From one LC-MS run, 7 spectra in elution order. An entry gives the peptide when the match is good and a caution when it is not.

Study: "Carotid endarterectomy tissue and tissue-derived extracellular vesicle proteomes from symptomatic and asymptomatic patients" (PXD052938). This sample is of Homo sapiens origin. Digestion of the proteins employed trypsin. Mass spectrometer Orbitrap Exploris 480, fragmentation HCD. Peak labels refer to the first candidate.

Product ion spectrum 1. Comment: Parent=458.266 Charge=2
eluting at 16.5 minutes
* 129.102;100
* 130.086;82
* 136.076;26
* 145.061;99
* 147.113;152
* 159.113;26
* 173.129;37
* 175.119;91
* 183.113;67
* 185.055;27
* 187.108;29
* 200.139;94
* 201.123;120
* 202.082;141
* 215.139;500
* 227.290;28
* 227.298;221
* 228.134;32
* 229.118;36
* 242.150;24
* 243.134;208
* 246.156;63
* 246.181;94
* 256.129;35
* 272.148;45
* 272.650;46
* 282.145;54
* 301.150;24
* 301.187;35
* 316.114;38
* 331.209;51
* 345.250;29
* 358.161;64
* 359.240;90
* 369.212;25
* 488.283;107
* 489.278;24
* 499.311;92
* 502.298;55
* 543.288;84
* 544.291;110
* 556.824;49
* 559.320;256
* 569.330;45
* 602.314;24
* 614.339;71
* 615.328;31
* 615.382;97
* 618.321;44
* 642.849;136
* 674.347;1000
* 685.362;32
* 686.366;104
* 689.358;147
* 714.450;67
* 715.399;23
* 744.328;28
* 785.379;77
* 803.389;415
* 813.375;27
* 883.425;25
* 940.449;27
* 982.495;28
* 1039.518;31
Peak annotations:
147.113  y1 +K
246.181  y2 +V
502.298  y4 +QQ
615.382  y5 +L
714.450  y6 +V
202.082  b2 +SN
301.150  b3 +V
129.102  y1-H2O
130.086  y1-NH3
185.055  b2-NH3
Candidates, best first:
1. SNVLQQVK (prob. 0.70)
2. anything else (prob. 0.30)

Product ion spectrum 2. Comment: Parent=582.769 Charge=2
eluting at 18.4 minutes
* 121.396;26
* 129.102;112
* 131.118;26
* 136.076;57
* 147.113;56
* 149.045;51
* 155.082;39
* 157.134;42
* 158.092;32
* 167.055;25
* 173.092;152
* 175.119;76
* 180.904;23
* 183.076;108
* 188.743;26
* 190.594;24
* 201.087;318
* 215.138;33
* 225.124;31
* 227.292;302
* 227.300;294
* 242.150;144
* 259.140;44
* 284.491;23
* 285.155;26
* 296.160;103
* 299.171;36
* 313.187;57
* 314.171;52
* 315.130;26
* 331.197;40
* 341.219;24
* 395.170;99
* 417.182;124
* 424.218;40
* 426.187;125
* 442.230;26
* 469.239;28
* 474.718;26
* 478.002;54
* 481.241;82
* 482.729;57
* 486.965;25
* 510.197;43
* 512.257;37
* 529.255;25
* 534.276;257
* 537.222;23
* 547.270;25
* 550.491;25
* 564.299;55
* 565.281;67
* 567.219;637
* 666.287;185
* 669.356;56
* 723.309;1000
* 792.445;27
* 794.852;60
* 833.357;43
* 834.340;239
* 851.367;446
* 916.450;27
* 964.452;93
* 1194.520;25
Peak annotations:
175.119  y1 +R
395.170  y3 +M[Dioxidation]G
510.197  y4 +D
567.219  y5 +G
666.287  y6 +V
723.309  y7 +G
851.367  y8 +Q
426.187  y8++
964.452  y9 +L
482.729  y9++
201.087  b2 +EA
314.171  b3 +L
442.230  b4 +Q
158.092  y1-NH3
833.357  y8-H2O
834.340  y8-NH3
417.182  y8-H2O++
183.076  b2-H2O
296.160  b3-H2O
424.218  b4-H2O
481.241  b5-H2O
173.092  a2
242.150  int(LQ)
285.155  int(QGV)
299.171  int(LQG)
313.187  int(ALQ)
Candidates, best first:
1. EALQGVGDM[Dioxidation]GR (prob. 0.90)
Protein's organism: Homo sapiens

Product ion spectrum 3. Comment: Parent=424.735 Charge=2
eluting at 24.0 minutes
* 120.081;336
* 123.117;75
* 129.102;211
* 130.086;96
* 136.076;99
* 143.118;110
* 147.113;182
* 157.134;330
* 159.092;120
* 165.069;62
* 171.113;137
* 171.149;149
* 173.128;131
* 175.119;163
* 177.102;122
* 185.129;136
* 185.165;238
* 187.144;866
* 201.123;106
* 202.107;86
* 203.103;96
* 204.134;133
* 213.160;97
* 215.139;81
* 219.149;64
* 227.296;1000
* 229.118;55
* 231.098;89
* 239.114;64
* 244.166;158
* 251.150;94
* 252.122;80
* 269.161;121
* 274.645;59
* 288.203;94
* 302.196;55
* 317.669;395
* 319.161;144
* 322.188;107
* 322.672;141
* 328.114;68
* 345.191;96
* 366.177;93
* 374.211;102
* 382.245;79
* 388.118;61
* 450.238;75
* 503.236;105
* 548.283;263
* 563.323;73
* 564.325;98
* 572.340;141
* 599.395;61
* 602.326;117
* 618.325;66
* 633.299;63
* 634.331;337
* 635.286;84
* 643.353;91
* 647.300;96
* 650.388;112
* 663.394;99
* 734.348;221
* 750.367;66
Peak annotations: none
Candidates, best first: not identified

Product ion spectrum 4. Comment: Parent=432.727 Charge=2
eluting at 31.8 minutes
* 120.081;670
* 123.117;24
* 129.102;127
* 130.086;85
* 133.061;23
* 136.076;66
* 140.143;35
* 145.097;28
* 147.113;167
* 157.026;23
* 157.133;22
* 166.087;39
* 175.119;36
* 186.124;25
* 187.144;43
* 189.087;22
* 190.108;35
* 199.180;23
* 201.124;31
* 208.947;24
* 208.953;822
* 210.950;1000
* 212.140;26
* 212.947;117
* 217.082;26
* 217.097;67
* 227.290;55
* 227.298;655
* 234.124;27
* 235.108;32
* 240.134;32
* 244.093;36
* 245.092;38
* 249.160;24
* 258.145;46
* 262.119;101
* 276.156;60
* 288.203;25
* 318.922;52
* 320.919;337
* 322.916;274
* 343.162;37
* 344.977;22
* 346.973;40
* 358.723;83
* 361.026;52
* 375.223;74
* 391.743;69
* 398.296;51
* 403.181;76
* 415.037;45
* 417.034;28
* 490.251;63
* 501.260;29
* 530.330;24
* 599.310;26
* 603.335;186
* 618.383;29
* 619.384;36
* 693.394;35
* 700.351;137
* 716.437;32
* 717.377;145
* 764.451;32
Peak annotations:
147.113  y1 +K
276.156  y2 +E
375.223  y3 +V
490.251  y4 +D
603.335  y5 +L
717.377  y6 +N
262.119  b2 +FN
129.102  y1-H2O
130.086  y1-NH3
258.145  y2-H2O
700.351  y6-NH3
245.092  b2-NH3
234.124  a2
343.162  int(NLD)
120.081  imm(F)
Candidates, best first:
1. FNLDVEK (prob. 0.99)
Protein's organism: Homo sapiens

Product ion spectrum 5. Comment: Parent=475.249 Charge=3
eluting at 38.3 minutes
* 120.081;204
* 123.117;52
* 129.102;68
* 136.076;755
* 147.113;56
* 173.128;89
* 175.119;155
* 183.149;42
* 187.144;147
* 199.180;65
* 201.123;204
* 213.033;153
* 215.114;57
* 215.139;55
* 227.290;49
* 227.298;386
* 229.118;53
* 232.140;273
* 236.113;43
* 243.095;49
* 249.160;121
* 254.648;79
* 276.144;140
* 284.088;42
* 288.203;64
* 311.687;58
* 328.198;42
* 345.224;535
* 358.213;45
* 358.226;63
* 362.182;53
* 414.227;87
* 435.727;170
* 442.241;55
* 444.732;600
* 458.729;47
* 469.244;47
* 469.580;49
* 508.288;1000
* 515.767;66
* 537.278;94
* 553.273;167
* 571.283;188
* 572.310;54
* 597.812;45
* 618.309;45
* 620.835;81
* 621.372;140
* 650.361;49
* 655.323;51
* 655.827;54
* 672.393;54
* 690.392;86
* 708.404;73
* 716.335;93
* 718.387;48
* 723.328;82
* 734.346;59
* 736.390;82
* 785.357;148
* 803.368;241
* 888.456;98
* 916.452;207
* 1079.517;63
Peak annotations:
175.119  y1 +R
232.140  y2 +G
345.224  y3 +I
508.288  y4 +Y
254.648  y4++
621.372  y5 +L
690.392  y6 +S[Dehydrated]
442.241  b4
571.283  b5 +E
734.346  b6 +Y
803.368  b7 +S[Dehydrated]
916.452  b8 +L
458.729  b8++
1079.517  b9 +Y
215.114  y2-NH3
328.198  y3-NH3
553.273  b5-H2O
716.335  b6-H2O
785.357  b7-H2O
888.456  a8
469.244  precursor-H2O+++
136.076  imm(Y)
469.580  precursor-H2O+++ isotope
Candidates, best first:
1. ERVGEYS[Dehydrated]LYIGR (prob. 0.90)
Protein's organism: Homo sapiens

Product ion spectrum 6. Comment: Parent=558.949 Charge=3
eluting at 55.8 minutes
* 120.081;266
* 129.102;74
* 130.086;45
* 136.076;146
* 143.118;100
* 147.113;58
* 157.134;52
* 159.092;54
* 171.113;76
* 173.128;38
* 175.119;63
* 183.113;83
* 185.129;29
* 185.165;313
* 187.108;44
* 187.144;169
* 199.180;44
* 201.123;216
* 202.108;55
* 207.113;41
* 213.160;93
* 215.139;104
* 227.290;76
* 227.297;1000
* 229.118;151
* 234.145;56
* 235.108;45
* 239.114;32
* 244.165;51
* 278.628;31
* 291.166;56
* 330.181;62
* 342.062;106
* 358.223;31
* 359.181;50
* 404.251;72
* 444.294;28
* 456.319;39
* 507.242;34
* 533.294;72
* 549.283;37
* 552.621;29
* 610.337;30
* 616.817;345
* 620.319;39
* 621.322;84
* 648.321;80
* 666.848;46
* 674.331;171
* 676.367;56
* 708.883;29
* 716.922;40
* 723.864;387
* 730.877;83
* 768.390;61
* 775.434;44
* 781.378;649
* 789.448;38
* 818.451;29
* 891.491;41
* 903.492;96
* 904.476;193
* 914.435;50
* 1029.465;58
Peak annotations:
147.113  y1 +K
234.145  y2 +S
291.166  y3 +G
404.251  y4 +L
533.294  y5 +E
648.321  y6 +N[Deamidated]
616.817  y10++
674.331  y11++ +D
723.864  y12++ +V
781.378  y13++ +D
229.118  b2 +LD
914.435  b7
129.102  y1-H2O
130.086  y1-NH3
201.123  a2
159.092  imm(W)
Candidates, best first:
1. LDVDWRELN[Deamidated]ELGSK (prob. 0.99)
Protein's organism: Homo sapiens

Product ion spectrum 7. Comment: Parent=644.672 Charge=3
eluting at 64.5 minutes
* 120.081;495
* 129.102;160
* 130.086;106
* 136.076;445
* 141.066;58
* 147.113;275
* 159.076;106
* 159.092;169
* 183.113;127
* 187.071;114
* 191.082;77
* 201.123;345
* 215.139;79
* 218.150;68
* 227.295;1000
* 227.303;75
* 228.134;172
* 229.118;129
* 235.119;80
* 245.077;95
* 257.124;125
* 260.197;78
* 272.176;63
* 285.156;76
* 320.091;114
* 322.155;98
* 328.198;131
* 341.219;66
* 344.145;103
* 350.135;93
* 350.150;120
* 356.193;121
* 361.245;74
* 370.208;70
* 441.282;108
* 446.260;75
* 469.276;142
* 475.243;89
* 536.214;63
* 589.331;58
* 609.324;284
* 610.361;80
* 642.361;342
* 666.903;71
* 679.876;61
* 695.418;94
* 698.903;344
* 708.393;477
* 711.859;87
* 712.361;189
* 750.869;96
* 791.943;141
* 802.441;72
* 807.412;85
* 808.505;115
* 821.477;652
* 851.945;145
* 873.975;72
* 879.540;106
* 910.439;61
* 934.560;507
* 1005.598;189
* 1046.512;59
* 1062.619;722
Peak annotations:
147.113  y1 +K
260.197  y2 +L
361.245  y3 +T
642.361  y11++
698.903  y12++ +L
791.943  y13++ +W
187.071  b2 +GE
350.135  b3 +Y
536.214  b4 +W
129.102  y1-H2O
130.086  y1-NH3
610.361  y11-CH4SO++
666.903  y12-CH4SO++
159.076  a2
356.193  int(LQN)
136.076  imm(Y)
159.092  imm(W)
Candidates, best first:
1. GEYWLGLQNM[Oxidation]HLLTLK (prob. 0.90)
Protein's organism: Homo sapiens